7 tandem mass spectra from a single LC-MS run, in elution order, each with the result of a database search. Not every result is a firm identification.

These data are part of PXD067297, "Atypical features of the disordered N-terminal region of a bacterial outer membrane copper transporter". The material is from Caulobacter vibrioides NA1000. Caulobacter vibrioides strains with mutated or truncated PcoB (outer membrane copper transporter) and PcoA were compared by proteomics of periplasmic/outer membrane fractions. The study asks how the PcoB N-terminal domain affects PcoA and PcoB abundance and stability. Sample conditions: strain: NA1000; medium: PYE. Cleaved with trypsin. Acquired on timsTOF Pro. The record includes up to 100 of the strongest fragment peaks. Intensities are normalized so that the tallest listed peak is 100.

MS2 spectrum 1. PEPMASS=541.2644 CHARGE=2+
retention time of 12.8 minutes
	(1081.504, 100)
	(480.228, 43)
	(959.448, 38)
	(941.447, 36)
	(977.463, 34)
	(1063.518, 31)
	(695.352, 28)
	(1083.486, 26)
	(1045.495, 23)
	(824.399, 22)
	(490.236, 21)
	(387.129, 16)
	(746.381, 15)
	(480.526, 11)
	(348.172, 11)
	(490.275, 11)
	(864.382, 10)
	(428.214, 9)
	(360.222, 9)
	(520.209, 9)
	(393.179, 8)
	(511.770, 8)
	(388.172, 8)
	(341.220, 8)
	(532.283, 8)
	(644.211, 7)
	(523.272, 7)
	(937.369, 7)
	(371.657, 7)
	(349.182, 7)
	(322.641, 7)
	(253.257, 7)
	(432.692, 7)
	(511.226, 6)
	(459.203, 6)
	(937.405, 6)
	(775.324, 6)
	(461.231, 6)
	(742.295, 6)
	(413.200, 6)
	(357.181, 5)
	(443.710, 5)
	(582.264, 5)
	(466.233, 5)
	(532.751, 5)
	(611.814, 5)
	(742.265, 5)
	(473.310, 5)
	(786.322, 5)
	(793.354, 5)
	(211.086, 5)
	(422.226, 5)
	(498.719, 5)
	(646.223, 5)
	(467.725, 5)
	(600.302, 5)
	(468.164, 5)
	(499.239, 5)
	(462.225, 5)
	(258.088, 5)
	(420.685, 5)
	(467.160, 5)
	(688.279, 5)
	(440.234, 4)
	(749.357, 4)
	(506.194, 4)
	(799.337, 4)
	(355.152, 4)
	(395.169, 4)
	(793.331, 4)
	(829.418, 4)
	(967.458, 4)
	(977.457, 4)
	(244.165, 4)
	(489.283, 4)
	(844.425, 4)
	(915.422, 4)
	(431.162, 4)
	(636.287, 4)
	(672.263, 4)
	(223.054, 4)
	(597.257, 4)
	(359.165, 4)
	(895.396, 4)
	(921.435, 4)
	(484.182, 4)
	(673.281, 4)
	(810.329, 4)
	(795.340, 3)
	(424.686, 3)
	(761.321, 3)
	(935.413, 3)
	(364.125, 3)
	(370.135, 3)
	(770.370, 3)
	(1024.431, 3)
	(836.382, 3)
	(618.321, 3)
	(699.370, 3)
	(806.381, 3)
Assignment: SDRPELAAAK + an aluminium ion in place of three protons (+23.958 Da) (site open)
Posterior probability: 40%
Precursor neutral mass: 1080.514 Da
Annotation:
- 359.165: b3
- 360.222: y4
- 388.172: b7-18^2
- 432.692: b8^2
- 440.234: y8^2
- 459.203: b9-18^2
- 473.310: y5
- 532.751: p-17^2
- 775.324: b7-18
- 793.331: b7
- 836.382: a8
- 864.382: b8
- 935.413: b9
- 977.463: y9-17

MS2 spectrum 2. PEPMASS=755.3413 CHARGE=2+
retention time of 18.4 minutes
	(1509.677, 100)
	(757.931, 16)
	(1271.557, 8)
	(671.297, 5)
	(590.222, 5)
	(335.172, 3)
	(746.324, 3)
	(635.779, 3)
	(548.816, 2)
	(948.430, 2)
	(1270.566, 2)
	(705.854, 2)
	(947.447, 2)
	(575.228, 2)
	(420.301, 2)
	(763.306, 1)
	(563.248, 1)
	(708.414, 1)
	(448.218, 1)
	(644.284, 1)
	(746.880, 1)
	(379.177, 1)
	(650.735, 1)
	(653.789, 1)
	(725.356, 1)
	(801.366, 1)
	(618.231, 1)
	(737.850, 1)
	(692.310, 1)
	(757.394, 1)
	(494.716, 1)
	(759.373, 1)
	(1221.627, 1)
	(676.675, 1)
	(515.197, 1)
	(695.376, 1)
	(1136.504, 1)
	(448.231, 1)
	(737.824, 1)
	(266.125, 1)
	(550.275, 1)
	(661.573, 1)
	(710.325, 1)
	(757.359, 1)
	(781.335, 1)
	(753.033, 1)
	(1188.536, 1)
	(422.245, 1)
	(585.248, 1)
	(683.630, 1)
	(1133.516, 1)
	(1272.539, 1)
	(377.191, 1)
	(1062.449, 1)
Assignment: PAAHADFNYSTGMK
Posterior probability: 90%
Modified residues: none
Precursor neutral mass: 1508.668 Da
Annotation:
- 335.172: y3
- 377.191: b4
- 448.231: b5
- 563.248: b6
- 635.779: y11^2
- 671.297: y12^2
- 692.310: b7-18
- 710.325: b7
- 746.324: p-18^2
- 947.447: y8
- 1062.449: y9
- 1270.566: y11
- 1509.677: p

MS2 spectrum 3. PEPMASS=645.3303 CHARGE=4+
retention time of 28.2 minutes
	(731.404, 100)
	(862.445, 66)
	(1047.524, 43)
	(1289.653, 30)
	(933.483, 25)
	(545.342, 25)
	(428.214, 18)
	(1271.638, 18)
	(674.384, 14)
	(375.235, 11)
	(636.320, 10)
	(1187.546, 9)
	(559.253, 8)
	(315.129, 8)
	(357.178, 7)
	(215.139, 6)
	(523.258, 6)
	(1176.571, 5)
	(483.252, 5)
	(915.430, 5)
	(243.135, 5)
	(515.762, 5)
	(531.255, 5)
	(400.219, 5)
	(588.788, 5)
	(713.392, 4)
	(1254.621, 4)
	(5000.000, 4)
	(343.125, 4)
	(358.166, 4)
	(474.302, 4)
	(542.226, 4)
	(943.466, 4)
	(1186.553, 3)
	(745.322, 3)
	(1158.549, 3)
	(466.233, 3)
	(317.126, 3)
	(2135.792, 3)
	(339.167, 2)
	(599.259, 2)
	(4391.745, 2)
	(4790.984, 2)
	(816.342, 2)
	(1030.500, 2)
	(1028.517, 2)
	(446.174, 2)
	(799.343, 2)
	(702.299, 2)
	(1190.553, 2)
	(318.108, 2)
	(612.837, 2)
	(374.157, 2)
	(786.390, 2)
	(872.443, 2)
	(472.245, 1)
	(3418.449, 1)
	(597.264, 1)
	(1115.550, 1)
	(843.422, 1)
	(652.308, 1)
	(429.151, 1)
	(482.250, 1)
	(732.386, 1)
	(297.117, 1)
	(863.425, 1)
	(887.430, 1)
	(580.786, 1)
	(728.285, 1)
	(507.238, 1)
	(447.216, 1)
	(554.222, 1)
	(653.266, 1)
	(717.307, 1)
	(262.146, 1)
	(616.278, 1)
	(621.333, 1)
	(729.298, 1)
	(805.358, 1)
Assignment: QGALLLEQDGIIKPW(+15.99)MGGEISLR, carrying a calcium ion in place of two protons (+37.947 Da) at an undetermined site
Posterior probability: 20%
Competing matches: QGALLLEQDGIIKPWM(+15.99)GGEISLR + a calcium ion in place of two protons (+37.947 Da) (site open) (prob. 10%); QGALLLEQDGIIKP(+15.99)WMGGEISLR and a calcium ion in place of two protons (+37.947 Da), position not fixed by the fragments (prob. 10%)
The fragments leave the site open.
Precursor neutral mass: 2577.292 Da
Annotation, assuming the first:
- 215.139: internal LE-28
- 243.135: internal LE
- 357.178: internal GGEI
- 375.235: y3
- 674.384: y6
- 713.392: y7-18
- 731.404: y7
- 862.445: y8
- 863.425: y15^2
- 1158.549: b11-18
- 1176.571: b11
- 1271.638: b12-18
- 1289.653: b12

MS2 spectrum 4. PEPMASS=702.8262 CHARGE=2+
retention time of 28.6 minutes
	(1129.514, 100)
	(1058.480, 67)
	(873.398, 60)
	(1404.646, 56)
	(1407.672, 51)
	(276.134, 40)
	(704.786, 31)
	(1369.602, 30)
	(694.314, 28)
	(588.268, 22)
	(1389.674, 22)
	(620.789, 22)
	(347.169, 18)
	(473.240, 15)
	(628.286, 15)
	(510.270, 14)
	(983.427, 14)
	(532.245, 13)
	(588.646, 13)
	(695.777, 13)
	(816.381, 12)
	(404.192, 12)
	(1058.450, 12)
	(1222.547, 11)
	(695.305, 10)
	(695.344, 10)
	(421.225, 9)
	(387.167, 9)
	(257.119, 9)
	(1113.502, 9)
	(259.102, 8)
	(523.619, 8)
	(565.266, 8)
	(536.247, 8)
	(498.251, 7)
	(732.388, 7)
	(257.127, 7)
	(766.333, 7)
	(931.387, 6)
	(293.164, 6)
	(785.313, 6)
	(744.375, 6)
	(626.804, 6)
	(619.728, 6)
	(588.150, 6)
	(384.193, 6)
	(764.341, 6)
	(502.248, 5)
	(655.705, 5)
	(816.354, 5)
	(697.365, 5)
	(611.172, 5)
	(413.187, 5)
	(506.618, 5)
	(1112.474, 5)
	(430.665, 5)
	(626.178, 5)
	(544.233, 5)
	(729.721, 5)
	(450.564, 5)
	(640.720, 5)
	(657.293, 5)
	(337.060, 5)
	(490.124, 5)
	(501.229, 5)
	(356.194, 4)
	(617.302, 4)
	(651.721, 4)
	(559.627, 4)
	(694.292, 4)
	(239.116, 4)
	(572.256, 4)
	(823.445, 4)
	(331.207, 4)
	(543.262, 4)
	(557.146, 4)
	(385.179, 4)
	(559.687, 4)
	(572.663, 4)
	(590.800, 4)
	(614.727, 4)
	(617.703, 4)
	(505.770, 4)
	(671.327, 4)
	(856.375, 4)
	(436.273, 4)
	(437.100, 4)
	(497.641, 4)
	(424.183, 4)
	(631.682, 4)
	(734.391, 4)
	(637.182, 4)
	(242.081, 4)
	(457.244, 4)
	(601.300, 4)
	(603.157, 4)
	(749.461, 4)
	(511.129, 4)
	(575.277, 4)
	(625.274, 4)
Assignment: FQAGQGIDDYYK
Posterior probability: 99%
Modified residues: none
Precursor neutral mass: 1403.638 Da
Annotation:
- 276.134: b2
- 347.169: b3
- 356.194: internal GQGI
- 387.167: b4-17
- 404.192: b4
- 473.240: y3
- 501.229: y8^2
- 532.245: b5
- 565.266: y10^2
- 572.256: b6-17
- 588.268: y4
- 620.789: y11-17^2
- 694.314: p-17^2
- 816.381: y6
- 856.375: y7-17
- 873.398: y7
- 1058.480: y9
- 1112.474: y10-17
- 1129.514: y10
- 1404.646: p

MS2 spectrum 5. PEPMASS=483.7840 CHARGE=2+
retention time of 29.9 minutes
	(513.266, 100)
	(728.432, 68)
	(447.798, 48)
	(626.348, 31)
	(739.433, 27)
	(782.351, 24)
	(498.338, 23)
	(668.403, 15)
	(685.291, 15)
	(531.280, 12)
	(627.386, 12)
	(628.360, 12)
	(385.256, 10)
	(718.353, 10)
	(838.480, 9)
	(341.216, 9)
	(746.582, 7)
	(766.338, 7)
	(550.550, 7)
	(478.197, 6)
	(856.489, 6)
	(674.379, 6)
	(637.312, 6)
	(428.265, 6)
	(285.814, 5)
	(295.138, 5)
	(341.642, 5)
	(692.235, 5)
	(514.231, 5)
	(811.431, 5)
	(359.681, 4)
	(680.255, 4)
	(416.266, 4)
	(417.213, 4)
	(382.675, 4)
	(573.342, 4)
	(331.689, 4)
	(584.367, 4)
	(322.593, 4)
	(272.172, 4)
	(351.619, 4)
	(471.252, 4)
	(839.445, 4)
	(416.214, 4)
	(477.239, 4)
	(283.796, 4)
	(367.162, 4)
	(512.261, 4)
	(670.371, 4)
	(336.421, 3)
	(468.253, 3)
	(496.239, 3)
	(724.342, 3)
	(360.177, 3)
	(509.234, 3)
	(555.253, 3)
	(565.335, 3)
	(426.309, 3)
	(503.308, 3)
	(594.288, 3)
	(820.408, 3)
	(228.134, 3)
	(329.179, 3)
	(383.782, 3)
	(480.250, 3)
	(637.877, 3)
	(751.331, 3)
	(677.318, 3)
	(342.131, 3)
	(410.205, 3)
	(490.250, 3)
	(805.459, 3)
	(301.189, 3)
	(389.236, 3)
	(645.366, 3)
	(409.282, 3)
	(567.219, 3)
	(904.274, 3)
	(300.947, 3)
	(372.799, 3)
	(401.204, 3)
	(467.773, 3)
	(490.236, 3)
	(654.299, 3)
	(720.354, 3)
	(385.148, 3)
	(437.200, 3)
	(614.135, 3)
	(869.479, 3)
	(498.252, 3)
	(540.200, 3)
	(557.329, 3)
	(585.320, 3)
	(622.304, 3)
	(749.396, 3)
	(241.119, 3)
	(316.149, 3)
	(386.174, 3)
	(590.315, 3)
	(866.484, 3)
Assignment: GGIIIPDT(-18.01)AK
Posterior probability: 65%
Competing matches: GGIIIPD(-18.01)TAK (prob. 15%)
The fragments leave the site open.
Precursor neutral mass: 965.553 Da
Annotation, assuming the first:
- 228.134: b3
- 301.189: y3
- 341.216: b4
- 367.162: internal PDT(-18.01)A
- 416.214: y4
- 496.239: y5-17
- 513.266: y5
- 626.348: y6
- 739.433: y7

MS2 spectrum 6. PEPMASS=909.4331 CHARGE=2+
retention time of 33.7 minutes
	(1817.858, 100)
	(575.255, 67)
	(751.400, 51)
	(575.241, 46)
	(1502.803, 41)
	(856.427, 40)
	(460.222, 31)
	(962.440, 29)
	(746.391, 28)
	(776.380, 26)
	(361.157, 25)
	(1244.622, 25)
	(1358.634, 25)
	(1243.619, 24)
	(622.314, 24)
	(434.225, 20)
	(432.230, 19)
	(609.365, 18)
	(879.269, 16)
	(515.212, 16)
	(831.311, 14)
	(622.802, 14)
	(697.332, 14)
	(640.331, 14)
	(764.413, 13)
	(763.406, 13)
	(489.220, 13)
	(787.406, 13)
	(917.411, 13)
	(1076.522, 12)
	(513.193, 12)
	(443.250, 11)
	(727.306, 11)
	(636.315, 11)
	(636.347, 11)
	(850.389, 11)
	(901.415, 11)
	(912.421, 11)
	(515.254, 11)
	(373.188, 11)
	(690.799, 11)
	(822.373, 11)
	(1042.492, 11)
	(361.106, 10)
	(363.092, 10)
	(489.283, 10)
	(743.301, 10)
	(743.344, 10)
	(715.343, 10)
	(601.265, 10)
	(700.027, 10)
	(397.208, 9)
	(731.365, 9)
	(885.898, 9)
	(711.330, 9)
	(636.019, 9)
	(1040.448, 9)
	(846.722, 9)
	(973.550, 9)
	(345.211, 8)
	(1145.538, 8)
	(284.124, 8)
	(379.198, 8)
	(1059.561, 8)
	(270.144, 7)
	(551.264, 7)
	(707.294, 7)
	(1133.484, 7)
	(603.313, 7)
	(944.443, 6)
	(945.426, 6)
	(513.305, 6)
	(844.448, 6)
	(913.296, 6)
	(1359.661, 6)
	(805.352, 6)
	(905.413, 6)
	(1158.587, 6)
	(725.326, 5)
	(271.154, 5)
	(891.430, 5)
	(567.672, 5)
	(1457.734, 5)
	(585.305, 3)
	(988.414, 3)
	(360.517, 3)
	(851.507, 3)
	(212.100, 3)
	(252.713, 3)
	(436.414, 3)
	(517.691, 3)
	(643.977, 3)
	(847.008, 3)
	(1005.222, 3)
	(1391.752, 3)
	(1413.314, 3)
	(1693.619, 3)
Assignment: SC(+57.02)LVDPAIGEAGDVDTAK
Posterior probability: 90%
Modified residues: carbamidomethylation on C2
Precursor neutral mass: 1816.852 Da
Annotation:
- 284.124: internal DPA
- 361.157: b3
- 397.208: internal DPAI
- 432.230: a4
- 434.225: y4
- 460.222: b4
- 575.255: b5
- 622.314: y13^2
- 715.343: a7
- 725.326: b7-18
- 743.344: b7
- 776.380: y8
- 856.427: b8
- 905.413: y9
- 944.443: y10-18
- 945.426: y10-17
- 962.440: y10
- 1042.492: b10
- 1243.619: y13
- 1244.622: y13 iso1
- 1358.634: y14
- 1457.734: y15
- 1817.858: p

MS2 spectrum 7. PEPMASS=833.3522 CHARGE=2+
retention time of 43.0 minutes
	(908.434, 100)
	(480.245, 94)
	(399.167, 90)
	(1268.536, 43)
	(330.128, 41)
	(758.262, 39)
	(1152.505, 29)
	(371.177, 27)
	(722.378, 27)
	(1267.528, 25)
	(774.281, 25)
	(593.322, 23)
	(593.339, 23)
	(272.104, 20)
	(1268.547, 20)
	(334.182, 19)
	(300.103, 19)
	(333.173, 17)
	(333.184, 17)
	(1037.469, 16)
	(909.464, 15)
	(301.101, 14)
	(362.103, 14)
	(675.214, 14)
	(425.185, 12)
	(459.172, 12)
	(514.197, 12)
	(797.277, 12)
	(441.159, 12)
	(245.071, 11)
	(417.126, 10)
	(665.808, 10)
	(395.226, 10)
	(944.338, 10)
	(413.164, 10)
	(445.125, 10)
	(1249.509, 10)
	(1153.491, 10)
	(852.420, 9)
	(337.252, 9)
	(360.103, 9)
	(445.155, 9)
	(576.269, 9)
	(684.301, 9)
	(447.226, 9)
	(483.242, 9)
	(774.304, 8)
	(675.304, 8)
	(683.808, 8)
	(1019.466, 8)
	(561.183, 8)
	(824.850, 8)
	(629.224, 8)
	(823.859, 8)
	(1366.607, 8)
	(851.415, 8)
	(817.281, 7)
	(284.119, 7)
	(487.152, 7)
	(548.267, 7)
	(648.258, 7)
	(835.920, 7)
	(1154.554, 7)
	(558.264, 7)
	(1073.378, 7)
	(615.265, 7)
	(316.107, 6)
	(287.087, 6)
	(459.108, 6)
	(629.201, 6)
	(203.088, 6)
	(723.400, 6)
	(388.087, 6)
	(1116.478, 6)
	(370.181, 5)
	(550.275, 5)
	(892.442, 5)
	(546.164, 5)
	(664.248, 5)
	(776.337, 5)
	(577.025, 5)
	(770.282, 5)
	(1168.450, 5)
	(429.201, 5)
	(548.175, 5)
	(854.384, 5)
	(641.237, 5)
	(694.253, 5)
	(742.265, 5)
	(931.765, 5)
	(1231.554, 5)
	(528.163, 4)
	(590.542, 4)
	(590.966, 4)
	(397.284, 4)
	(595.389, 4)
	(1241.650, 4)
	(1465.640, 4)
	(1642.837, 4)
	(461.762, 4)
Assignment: C(+39.99)GVVDDEGEEIFADK
Posterior probability: 70%
Precursor neutral mass: 1664.690 Da
Annotation:
- 272.104: a3
- 300.103: b3
- 330.128: internal VDD
- 333.173: y3
- 360.103: internal DDE
- 371.177: a4
- 399.167: b4
- 417.126: internal DDEG
- 429.201: internal VVDD
- 445.155: internal EGEE
- 447.226: internal IFAD
- 459.172: internal VDDE
- 480.245: y4
- 514.197: b5
- 593.322: y5
- 629.224: b6
- 683.808: y12^2
- 722.378: y6
- 758.262: b7
- 797.277: b8-18
- 824.850: p-17^2
- 851.415: y7
- 908.434: y8
- 944.338: b9
- 1019.466: y9-18
- 1037.469: y9
- 1073.378: b10
- 1152.505: y10
- 1168.450: b11-18
- 1249.509: y11-18
- 1267.528: y11
- 1366.607: y12
- 1465.640: y13